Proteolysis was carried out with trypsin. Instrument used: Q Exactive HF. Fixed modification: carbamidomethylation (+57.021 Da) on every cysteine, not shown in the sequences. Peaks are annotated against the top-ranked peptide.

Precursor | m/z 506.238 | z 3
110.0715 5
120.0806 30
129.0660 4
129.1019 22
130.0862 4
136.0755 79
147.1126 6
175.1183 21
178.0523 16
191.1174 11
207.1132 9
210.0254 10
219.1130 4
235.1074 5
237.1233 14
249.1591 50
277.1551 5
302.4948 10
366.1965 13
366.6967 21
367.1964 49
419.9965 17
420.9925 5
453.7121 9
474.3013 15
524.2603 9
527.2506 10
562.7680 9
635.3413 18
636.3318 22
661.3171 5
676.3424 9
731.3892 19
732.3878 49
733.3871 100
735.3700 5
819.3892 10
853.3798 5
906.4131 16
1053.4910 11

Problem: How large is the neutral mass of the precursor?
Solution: M = (m/z − 1.00728) × 3 = 1515.692 Da.

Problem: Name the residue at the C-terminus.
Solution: Arginine, symbol R.

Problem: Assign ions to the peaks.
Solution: 175.1183 [y_1 +R], 524.2603 [y_3 +YW], 661.3171 [y_4 +H], 819.3892 [y_6 +GT], 906.4131 [y_7 +S], 453.7121 [y_7 2+], 1053.4910 [y_8 +F], 527.2506 [y_8 2+], 562.7680 [y_9 2+ +A], 129.0660 [b_2 +GA], 110.0715 [immonium H], 120.0806 [immonium F], 136.0755 [immonium Y]

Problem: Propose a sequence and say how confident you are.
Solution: GATYAFSGTHYWR
Confidence: confident
Not ruled out: none in contention

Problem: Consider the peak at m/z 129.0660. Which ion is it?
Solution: What appears at m/z 129.0660 is b_2, namely the first 2 residues (GA), charge 1+.

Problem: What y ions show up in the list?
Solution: y1, y3, y4, y6, y7, y8 and y9.